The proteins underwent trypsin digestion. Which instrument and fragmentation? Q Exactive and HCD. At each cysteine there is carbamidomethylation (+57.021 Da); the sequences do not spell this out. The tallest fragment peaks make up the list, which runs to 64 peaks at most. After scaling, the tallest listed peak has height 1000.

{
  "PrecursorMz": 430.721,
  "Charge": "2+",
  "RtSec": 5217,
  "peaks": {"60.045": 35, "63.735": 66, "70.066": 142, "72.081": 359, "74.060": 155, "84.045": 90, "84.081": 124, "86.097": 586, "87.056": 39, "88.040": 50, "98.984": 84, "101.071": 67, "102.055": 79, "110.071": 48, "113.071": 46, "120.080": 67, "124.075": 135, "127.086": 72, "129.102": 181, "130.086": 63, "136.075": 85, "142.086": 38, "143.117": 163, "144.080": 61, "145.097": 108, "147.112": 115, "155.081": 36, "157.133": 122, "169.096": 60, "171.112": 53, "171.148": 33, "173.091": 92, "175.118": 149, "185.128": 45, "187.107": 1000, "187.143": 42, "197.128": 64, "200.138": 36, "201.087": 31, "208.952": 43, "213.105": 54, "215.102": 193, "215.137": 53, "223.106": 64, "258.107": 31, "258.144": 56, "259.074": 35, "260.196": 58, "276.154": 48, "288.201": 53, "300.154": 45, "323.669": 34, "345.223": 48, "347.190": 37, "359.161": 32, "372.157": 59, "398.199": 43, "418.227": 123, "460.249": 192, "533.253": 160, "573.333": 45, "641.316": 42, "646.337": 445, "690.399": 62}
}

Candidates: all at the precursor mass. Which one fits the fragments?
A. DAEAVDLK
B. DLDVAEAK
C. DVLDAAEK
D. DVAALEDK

C, namely DVLDAAEK. Matching the b and y ions to the spectrum gives 2 for A, 3 for B, 8 for C and 4 for D.

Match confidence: confident
Marked peaks: 72.081 -> imm V | 84.045 -> imm E-H2O | 84.081 -> imm K-NH3 | 86.097 -> imm L/I | 88.040 -> a1 | 102.055 -> imm E | 129.102 -> y1-H2O | 130.086 -> y1-NH3 | 147.112 -> y1 | 173.091 -> internal AE-CO | 187.107 -> a2 | 201.087 -> internal AE | 215.102 -> b2 | 258.107 -> internal DAA | 258.144 -> y2-H2O | 276.154 -> y2 | 300.154 -> internal LDA | 323.669 -> y6²⁺ | 347.190 -> y3 | 418.227 -> y4 | 533.253 -> y5 | 646.337 -> y6